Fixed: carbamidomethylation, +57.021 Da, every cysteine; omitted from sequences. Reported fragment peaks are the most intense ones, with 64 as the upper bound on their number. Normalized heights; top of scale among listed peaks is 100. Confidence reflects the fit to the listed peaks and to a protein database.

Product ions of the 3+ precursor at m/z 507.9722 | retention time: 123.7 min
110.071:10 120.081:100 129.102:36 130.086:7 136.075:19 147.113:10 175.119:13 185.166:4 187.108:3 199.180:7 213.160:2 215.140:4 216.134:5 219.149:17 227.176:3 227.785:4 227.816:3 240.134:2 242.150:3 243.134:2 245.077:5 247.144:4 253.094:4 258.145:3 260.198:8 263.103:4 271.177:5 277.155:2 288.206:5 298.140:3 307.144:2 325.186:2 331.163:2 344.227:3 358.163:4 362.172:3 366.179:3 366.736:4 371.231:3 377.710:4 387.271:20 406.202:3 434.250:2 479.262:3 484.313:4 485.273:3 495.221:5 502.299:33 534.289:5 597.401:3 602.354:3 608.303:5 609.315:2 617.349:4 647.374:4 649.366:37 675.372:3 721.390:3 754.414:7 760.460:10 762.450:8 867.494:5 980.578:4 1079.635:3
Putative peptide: LLKELYLFDVLR
Certainty: 99%
Mods: none; Calculated monoisotopic mass: 1520.8967 Da; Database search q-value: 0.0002; Protein: Asparagine synthetase [glutamine-hydrolyzing] (Asns, Q61024); Organism: Mus musculus; Measured neutral mass: 1520.895 Da
Marked peaks:
120.081: immonium F
649.366: y5
502.299: y4
387.271: y3
136.075: immonium Y
175.119: y1
760.460: b6
762.450: y6
199.180: a2
534.289: KELY internal
288.206: y2
271.177: y2-NH3
484.313: b4
263.103: FD internal
215.140: EL-CO internal
185.166: VL-CO internal
597.401: b5
371.231: LKE internal
227.176: b2
258.145: KE internal
485.273: y4-NH3
362.172: FDV internal
243.134: EL internal
277.155: LY internal
325.186: y5²⁺
213.160: VL internal
240.134: KE-H2O internal
Looks chimeric with: FVSKDELQVLLHDLELK, charge 4, m/z 507.29; its peaks: y1 147.113, b2 247.144, y2 260.198, y5 617.349, y6 754.414, y7 867.494, y8 980.578

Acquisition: The sample analysed here came from Mus musculus. Peptides were produced with trypsin as the protease. The measurements used Orbitrap Exploris 480 as the mass spectrometer and HCD for fragmentation.